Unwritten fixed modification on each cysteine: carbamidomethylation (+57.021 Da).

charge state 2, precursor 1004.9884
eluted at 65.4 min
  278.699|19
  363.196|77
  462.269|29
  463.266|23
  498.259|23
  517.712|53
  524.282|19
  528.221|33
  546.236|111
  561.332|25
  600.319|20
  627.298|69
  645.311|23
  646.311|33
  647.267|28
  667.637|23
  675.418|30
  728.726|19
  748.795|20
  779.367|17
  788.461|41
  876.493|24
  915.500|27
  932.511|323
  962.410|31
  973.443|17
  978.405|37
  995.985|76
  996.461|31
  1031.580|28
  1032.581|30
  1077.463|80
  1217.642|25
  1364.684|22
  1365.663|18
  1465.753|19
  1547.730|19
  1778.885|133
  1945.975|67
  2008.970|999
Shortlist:
#1 TESIDVM(+15.99)DAVGSNIVVSTR, 99%
Chemical formula: C82H141N23O33S | Theoretical neutral mass: 2007.9783 Da | Error: -8.0 ppm | Backbone bonds with an ion: 10 of 18 | Source protein: NADH-ubiquinone oxidoreductase 75 kDa subunit, mitochondrial (NDUFS1, P15690) | Organism: Bos taurus | Stretches of unproven order: T1-E2, S3-D5, D8-A9, G11-S12, N13-I14, S17-R19
Peak labels:
- parent, 2008.970
- y9, 932.511
- y17, 1778.885
- b5, 546.236
- b10, 1077.463
- y3, 363.196
- parent-H2O^2+, 995.985
- b6-H2O, 627.298
- y7, 788.461
- b9, 978.405
- b5-H2O, 528.221
- y10 13C, 1032.581
- y4, 462.269
- y10, 1031.580
- y9-NH3, 915.500
- y5, 561.332
- y12, 1217.642
- b6, 645.311
- y13, 1364.684
- y12-H2O^2+, 600.319
- b15, 1547.730

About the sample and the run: The sample was prepared from Bos taurus. Proteins were cut into peptides with trypsin. Analysis was carried out on timsTOF Pro.